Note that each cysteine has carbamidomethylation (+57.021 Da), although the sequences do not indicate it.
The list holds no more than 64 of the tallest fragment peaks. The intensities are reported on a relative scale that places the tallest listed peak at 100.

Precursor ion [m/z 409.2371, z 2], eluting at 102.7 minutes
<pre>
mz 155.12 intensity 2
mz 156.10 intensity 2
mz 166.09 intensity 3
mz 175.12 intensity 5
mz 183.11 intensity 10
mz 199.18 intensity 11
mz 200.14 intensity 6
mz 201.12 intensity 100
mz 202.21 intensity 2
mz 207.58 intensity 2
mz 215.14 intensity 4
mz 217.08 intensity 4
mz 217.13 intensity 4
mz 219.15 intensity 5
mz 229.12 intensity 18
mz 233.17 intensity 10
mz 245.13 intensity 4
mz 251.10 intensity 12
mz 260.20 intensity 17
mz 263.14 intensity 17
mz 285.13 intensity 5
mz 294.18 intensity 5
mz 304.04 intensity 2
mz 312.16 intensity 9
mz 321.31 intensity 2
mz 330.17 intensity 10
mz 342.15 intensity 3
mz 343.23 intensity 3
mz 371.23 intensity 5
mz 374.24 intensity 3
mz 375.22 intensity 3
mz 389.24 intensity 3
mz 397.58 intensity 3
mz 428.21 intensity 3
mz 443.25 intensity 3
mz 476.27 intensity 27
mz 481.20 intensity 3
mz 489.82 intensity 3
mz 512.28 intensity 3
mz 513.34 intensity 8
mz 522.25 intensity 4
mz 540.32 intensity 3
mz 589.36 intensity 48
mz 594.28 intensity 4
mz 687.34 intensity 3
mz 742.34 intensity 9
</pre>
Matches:
1. DLLSELK, 90%
Modifications: none
Precursor mass error: +0.4 ppm
Backbone bonds with an ion: 4 of 6
Source protein: L-threonylcarbamoyladenylate synthase (aq_651, O66889)
Position in protein: 118-124
Taxon: Aquifex aeolicus
Observed mass: 816.460 Da
Residues whose order the peaks leave open: D1-L2, L6-K7
Fragment assignments:
<pre>
mz 155.12 intensity 2 unknown
mz 156.10 intensity 2 unknown
mz 166.09 intensity 3 unknown
mz 175.12 intensity 5 unknown
mz 183.11 intensity 10 unknown
mz 199.18 intensity 11 unknown
mz 200.14 intensity 6 unknown
mz 201.12 intensity 100 a2
mz 202.21 intensity 2 unknown
mz 207.58 intensity 2 unknown
mz 215.14 intensity 4 unknown
mz 217.08 intensity 4 int(SE)
mz 217.13 intensity 4 unknown
mz 219.15 intensity 5 unknown
mz 229.12 intensity 18 b2
mz 233.17 intensity 10 unknown
mz 245.13 intensity 4 unknown
mz 251.10 intensity 12 unknown
mz 260.20 intensity 17 y2
mz 263.14 intensity 17 unknown
mz 285.13 intensity 5 unknown
mz 294.18 intensity 5 unknown
mz 304.04 intensity 2 unknown
mz 312.16 intensity 9 int(LSE-18)
mz 321.31 intensity 2 unknown
mz 330.17 intensity 10 int(LSE)
mz 342.15 intensity 3 unknown
mz 343.23 intensity 3 unknown
mz 371.23 intensity 5 y3-18
mz 374.24 intensity 3 unknown
mz 375.22 intensity 3 unknown
mz 389.24 intensity 3 y3
mz 397.58 intensity 3 unknown
mz 428.21 intensity 3 unknown
mz 443.25 intensity 3 int(LLSE)
mz 476.27 intensity 27 y4
mz 481.20 intensity 3 unknown
mz 489.82 intensity 3 unknown
mz 512.28 intensity 3 unknown
mz 513.34 intensity 8 unknown
mz 522.25 intensity 4 unknown
mz 540.32 intensity 3 unknown
mz 589.36 intensity 48 y5
mz 594.28 intensity 4 unknown
mz 687.34 intensity 3 unknown
mz 742.34 intensity 9 unknown
</pre>
Probably co-isolated: FILLDDHLDK (3+), giving b3 374.24, y3 375.22, y4 512.28, y6 742.34

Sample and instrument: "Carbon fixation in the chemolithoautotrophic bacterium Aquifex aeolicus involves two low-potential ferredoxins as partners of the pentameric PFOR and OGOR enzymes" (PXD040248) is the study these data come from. Organism: Aquifex aeolicus. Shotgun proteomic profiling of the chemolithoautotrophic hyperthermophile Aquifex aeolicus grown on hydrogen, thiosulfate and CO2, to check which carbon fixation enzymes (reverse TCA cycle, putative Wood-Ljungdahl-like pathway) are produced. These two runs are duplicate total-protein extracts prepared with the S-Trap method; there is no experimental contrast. Sample conditions: strain: VF5; material: cells; medium: SME mineral medium with thiosulfate under H2/CO2; time: late exponential phase; extract: total protein extract (5% SDS), S-Trap digestion. Digestion of the proteins employed trypsin. The instrument in this experiment was Q Exactive; ions were fragmented by HCD.